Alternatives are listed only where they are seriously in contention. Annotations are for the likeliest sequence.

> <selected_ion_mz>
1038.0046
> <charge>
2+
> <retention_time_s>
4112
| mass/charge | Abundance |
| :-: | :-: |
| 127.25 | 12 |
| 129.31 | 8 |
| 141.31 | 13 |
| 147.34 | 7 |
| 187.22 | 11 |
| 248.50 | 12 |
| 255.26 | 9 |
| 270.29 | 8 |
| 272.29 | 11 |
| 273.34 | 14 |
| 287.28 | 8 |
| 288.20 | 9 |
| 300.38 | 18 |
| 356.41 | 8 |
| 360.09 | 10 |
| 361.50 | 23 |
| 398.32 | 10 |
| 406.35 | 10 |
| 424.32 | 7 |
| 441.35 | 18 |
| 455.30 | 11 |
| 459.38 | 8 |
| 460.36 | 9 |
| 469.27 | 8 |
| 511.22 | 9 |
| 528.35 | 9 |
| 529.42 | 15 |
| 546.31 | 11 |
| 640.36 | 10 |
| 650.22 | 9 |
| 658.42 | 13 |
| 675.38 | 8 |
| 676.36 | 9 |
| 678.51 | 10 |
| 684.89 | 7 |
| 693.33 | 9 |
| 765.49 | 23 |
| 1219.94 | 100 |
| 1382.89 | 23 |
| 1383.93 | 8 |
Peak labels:
147.34 → y1
248.50 → y2
361.50 → y3
460.36 → y4
678.51 → y6
765.49 → y7
1219.94 → y11
1382.89 → y12
187.22 → b2
288.20 → b3
459.38 → b4
546.31 → b5
693.33 → b6
129.31 → y1-H2O
270.29 → b3-H2O
441.35 → b4-H2O
528.35 → b5-H2O
529.42 → b5-NH3
675.38 → b6-H2O
676.36 → b6-NH3
1383.93 → y12 13C
Assignment: GETK[+43.0058]SFYPEEVSSMVLTK, probability 90%
PTMs: carbamylation on K4
Explained intensity: 63%
Cleavages seen: 12 of 17
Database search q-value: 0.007

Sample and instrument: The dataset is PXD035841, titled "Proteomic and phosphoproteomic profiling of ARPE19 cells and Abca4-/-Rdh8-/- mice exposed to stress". Species listed for the study: Homo sapiens and Mus musculus. The protease used was trypsin. These are HCD spectra acquired on Orbitrap Fusion Lumos. Expect fragment mass errors of up to 0.5 m/z.